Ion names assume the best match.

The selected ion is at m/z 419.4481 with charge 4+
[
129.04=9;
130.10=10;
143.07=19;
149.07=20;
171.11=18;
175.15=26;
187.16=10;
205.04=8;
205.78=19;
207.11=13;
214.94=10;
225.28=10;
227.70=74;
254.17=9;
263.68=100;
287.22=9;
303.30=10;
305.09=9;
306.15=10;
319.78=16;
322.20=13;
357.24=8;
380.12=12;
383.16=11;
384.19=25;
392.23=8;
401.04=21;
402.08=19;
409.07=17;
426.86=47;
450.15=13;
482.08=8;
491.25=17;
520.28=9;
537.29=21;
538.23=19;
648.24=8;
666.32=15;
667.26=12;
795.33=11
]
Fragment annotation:
- y1-H2O, 129.04
- y1-NH3, 130.10
- b2, 143.07
- b5 2+, 263.68
- y2, 303.30
- b8 2+ or y10 3+, 384.19
- y3 or y12-H3PO4 3+, 450.15
- y4-NH3, 520.28
- y4, 537.29
- y5, 666.32
- y6, 795.33
Putative peptide: AAST[+79.9663]DIAGLEESFRK (50%); or AAS[+79.9663]TDIAGLEESFRK (50%)
The doubt is over which residue is modified.
From protein: Tubulin polymerization-promoting protein family member 3 (Tppp3, Q9CRB6)
Location: 2-16
Taxon: Mus musculus

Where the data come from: Taxon: Mus musculus. Conditions of this sample: material: spinal cord lysate; extract: SDS-PAGE gel slice, in-gel trypsin digest. MS used: Orbitrap Fusion Lumos. MS2 resolution: low (0.5 m/z tolerance).